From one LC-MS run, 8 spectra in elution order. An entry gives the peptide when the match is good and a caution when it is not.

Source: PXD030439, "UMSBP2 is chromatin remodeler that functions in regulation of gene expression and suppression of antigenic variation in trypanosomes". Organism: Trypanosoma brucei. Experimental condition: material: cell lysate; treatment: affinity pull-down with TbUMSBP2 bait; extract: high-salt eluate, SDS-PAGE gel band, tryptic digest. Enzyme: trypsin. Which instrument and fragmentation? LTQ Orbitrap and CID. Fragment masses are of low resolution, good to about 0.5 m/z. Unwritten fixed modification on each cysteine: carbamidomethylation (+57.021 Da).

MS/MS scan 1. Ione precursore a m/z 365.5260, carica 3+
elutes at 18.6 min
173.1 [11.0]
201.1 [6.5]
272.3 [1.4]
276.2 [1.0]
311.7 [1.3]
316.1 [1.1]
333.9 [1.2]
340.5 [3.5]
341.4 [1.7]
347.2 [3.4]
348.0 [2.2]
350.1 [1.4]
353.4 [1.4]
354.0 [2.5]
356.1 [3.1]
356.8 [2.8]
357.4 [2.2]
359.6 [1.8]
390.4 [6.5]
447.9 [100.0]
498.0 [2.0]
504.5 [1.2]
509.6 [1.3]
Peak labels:
447.9 y8(2+)
173.1 a2
201.1 b2
Peptide: SLDVEHPAAR - almost certain, 99%

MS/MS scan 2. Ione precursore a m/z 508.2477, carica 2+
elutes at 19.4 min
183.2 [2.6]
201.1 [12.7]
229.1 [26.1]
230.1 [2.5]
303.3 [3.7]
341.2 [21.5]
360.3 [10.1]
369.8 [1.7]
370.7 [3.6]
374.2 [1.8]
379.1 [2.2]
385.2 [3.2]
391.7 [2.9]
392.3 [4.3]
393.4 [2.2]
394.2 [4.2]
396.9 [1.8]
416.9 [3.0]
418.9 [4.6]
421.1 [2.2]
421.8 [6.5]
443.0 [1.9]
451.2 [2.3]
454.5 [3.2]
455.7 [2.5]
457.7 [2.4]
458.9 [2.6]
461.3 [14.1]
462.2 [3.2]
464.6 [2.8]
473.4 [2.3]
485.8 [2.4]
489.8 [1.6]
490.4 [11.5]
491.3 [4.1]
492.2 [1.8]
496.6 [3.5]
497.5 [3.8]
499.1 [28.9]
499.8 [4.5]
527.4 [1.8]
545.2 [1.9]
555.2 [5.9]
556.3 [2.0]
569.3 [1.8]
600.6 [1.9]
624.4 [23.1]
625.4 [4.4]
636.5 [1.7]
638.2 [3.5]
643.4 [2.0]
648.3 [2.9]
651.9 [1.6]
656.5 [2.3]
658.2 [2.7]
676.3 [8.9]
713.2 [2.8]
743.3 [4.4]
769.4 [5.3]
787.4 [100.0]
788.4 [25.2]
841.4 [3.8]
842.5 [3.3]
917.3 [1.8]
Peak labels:
787.4 y7
499.1 parent-18(2+)
229.1 b2
788.4 y7 isotope
624.4 y6
461.3 y5
201.1 a2
360.3 y4
555.2 b4
769.4 y7-18
625.4 y6 isotope
392.3 b3
394.2 y7(2+)
841.4 b8
303.3 y3
462.2 y5 isotope
458.9 y8(2+)
656.5 b5
556.3 b4 isotope
374.2 b3-18
Peptide: VEYYTGGAR - almost certain, 99%

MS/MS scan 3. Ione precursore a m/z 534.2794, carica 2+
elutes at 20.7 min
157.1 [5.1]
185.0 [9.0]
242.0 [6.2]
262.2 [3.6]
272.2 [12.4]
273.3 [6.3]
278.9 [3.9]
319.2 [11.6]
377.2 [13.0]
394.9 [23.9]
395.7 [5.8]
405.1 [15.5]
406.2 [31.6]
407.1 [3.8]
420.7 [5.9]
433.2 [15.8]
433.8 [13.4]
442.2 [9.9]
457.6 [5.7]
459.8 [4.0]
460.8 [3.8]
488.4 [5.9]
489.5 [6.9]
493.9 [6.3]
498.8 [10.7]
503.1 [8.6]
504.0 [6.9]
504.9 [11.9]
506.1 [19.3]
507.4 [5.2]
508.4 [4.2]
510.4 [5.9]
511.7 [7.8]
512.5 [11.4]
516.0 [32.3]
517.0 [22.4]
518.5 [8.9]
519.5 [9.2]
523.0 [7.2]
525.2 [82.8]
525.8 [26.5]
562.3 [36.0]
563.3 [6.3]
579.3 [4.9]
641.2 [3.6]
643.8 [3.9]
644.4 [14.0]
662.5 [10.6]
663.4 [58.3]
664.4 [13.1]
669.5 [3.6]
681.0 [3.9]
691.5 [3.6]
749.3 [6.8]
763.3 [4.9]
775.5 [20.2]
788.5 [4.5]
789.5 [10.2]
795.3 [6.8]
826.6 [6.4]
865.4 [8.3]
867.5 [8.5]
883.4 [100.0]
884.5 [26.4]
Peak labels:
883.4 y9
525.2 parent-18(2+)
663.4 y7
562.3 y6
406.2 y4
884.5 y9 isotope
506.1 b5
405.1 b4
644.4 b7-18
664.4 y7 isotope
377.2 a4
319.2 y3
498.8 y10(2+)
662.5 b7
442.2 y9(2+)
185.0 b2
865.4 y9-18 or a10
749.3 b8
826.6 y8
242.0 b3
788.5 b9-18
407.1 y4 isotope
262.2 y2
Peptide: AIGYTGVSGSR - almost certain, 99%

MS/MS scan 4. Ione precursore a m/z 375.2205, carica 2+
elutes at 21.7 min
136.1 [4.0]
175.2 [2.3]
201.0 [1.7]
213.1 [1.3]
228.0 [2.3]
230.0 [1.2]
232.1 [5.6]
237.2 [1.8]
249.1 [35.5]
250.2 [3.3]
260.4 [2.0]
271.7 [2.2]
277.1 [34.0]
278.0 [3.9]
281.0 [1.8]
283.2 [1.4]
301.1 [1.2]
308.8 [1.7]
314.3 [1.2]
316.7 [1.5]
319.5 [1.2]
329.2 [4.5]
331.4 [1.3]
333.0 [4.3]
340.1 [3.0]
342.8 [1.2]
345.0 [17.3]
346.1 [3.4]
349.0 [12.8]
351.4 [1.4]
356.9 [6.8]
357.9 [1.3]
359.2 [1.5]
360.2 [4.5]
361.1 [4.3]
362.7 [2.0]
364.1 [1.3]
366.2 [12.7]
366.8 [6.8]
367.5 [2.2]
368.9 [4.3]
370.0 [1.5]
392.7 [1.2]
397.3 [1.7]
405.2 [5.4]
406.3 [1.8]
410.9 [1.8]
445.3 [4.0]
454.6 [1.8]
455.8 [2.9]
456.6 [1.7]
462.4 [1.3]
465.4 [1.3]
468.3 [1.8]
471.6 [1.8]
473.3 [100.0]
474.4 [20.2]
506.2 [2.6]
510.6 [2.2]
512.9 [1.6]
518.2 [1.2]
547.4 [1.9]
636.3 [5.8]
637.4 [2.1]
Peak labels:
345.0 y3
366.2 parent-18(2+)
636.3 y6
232.1 y2
405.2 b4
175.2 y1
637.4 y6 isotope
406.3 b4 isotope
Peptide: IFGSLGR - about even, 50%; else FAVLSGR - less likely, 30%; else IGFLSGR - less likely, 5%
More than one sequence is compatible with the scan.

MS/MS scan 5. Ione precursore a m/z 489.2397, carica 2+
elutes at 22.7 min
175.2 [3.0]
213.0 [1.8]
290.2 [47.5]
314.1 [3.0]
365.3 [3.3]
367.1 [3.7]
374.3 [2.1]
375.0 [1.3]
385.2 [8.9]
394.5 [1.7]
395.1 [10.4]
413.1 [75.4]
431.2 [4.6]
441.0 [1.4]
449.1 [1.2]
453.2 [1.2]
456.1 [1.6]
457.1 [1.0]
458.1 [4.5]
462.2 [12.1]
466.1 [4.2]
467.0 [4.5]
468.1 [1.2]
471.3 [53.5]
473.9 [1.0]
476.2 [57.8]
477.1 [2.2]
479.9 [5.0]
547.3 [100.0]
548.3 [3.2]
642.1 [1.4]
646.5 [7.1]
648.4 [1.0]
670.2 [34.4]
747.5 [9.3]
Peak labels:
547.3 y4
476.2 y3
290.2 y2
747.5 y6
646.5 y5
431.2 b4
365.3 y6-18(2+)
548.3 y4 isotope
314.1 b3-18
175.2 y1
477.1 y3 isotope
374.3 y6(2+)
Peptide: ETTVAWDR - almost certain, 99%

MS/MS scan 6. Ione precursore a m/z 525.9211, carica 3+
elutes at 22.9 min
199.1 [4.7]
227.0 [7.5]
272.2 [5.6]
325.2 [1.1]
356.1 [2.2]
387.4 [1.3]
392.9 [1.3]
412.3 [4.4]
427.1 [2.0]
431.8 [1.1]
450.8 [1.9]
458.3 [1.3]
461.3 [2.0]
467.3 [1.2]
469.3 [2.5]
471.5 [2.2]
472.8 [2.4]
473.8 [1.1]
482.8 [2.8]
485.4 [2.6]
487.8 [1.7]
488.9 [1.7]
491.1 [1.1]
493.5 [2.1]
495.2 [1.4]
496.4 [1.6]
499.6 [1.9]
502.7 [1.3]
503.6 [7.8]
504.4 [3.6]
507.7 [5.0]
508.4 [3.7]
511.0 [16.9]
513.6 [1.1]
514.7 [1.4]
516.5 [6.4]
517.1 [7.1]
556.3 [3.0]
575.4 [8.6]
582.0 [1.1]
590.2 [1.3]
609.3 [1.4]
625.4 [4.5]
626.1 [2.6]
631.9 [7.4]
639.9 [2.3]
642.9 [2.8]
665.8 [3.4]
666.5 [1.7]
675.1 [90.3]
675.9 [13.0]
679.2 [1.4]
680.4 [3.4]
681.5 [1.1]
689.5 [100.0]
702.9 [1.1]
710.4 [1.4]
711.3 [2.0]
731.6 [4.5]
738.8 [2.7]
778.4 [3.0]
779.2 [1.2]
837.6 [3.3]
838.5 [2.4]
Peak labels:
689.5 y12(2+)
511.0 y9(2+)
575.4 y10(2+)
631.9 y11(2+)
199.1 b2
556.3 b5
Peptide: VVDLEGMNEGDKNR - highly likely, 90%

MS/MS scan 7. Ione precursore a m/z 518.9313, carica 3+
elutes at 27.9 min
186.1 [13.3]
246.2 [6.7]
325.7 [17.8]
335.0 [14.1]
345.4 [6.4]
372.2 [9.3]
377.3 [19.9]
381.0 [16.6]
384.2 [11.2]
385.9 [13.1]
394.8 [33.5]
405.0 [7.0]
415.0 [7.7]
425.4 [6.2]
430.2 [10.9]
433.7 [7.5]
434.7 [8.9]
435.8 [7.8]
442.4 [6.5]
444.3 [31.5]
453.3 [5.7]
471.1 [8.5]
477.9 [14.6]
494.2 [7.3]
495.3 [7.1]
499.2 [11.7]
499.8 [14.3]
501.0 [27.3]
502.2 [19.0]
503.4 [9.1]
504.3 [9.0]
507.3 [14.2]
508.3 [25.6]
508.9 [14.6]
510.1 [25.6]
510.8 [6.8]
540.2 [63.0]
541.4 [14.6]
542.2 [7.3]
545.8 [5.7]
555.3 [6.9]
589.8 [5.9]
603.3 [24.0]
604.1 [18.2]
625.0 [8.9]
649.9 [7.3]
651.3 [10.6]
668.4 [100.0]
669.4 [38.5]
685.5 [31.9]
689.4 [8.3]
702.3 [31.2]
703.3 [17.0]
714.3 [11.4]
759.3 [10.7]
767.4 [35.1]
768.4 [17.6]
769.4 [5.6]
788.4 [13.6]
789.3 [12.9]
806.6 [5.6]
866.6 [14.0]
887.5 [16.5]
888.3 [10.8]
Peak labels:
668.4 y5
540.2 y4
669.4 y5 isotope
767.4 y6
394.8 b7(2+)
685.5 y11(2+)
444.3 b8(2+)
508.3 b9(2+)
377.3 y3
768.4 y6 isotope
887.5 b8
541.4 y4 isotope
866.6 y7
788.4 b7
186.1 b2
385.9 b7-18(2+)
384.2 y6(2+)
651.3 y5-17
689.4 b6
433.7 y7(2+)
555.3 y9(2+)
246.2 y2
345.4 b6(2+)
589.8 b10(2+)
Peptide: GKYPNEVVQYMAR - almost certain, 99%

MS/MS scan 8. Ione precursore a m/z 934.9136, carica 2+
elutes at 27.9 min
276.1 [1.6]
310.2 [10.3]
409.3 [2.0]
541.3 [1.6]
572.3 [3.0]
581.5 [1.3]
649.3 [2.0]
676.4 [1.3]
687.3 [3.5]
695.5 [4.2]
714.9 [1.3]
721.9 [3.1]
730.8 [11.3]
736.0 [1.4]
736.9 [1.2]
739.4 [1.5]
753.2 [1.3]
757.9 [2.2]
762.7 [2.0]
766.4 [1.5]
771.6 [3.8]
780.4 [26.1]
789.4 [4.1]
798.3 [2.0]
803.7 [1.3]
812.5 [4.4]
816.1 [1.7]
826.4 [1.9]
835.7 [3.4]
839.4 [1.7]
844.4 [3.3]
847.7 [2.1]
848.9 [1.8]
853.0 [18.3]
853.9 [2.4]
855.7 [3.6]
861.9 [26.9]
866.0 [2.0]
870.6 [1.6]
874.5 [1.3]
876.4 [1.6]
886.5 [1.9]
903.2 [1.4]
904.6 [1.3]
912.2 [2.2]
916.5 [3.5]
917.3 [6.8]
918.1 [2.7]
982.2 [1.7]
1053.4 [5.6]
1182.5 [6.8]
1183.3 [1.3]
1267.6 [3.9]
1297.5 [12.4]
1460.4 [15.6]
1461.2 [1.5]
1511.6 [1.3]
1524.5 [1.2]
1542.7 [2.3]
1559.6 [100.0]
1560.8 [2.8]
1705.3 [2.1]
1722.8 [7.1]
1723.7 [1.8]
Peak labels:
1559.6 b14
861.9 b15(2+)
780.4 b14(2+)
853.0 b15-18(2+)
1460.4 b13
1297.5 b12
730.8 b13(2+)
310.2 y2
1722.8 b15
1182.5 b11
1053.4 b10
1267.6 y10
687.3 y5
572.3 y4
1560.8 b14 isotope
1542.7 b14-17
798.3 y6-18
1723.7 b15 isotope
Peptide: ASAQMLHENAEDYVYQ - almost certain, 99%